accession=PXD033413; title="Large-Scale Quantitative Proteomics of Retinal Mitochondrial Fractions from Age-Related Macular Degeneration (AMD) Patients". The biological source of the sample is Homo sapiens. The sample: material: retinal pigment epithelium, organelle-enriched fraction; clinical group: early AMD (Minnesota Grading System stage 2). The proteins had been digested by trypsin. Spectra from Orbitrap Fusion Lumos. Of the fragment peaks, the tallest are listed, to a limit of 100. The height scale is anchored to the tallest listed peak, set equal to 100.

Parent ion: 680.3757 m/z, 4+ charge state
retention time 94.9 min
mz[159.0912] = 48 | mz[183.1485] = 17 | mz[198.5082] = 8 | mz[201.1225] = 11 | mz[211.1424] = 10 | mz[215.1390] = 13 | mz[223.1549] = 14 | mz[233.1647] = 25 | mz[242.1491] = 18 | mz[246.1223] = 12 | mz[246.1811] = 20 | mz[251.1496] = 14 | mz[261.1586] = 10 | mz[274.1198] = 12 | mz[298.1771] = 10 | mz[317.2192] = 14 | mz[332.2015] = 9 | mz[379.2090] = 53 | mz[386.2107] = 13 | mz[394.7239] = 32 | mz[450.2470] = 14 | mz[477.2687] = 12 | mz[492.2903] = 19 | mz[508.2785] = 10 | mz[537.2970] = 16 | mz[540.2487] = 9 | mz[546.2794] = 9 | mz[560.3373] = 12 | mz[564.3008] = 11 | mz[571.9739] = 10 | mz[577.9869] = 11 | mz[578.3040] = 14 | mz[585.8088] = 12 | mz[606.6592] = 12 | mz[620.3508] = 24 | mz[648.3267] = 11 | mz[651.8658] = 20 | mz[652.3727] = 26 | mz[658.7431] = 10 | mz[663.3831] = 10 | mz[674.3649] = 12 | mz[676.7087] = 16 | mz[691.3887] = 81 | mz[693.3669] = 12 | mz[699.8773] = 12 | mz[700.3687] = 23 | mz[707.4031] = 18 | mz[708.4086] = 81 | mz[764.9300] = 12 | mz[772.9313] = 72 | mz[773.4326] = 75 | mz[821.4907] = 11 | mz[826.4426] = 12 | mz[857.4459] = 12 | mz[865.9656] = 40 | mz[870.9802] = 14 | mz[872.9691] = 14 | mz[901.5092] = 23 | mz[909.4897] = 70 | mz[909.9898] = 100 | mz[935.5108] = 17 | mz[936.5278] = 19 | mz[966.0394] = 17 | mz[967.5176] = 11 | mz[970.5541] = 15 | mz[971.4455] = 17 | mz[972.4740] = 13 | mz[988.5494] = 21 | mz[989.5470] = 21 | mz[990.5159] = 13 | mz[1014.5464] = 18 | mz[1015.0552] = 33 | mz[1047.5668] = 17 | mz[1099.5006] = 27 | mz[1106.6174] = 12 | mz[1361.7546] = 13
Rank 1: LQHIQAPLSWELVRPHIYGYAVK, probability 0.99
Modifications: none | Calculated mass: 2717.4806 Da | Mass error: -2.5 ppm | Matched intensity: 74% | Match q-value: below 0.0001 | Organism: Homo sapiens | Order not fixed by the main ion series: L1-Q2, V13-R14, P15-I17, G19-Y20, V22-K23
Peak identities: 159.0912: immonium W, 183.1485: PL-CO internal, 201.1225: LS internal, 211.1424: PL internal, 223.1549: HI-CO internal, 242.1491: b2, 246.1223: SW-CO internal, 246.1811: y2, 251.1496: HI internal, 274.1198: SW internal, 298.1771: PLS internal, 317.2192: y3, 379.2090: b3, 386.2107: b7-NH3^2, 394.7239: b7^2, 450.2470: HIQA internal, 492.2903: b4, 537.2970: y5, 606.6592: y15^3, 620.3508: b5, 651.8658: y11^2, 652.3727: y11^2 iso1, 674.3649: b6-NH3, 676.7087: y17^3, 691.3887: b6, 699.8773: b12-H2O^2, 700.3687: y6, 708.4086: y12^2, 772.9313: y13^2, 773.4326: y13^2 iso1, 826.4426: y21^3, 857.4459: y14-NH3^2, 865.9656: y14^2, 901.5092: b8, 909.4897: y15^2, 909.9898: y15^2 iso1, 966.0394: y16^2, 970.5541: b9-H2O, 988.5494: b9, 989.5470: b9 iso1, 1014.5464: y17^2, 1015.0552: y17^2 iso1, 1047.5668: y9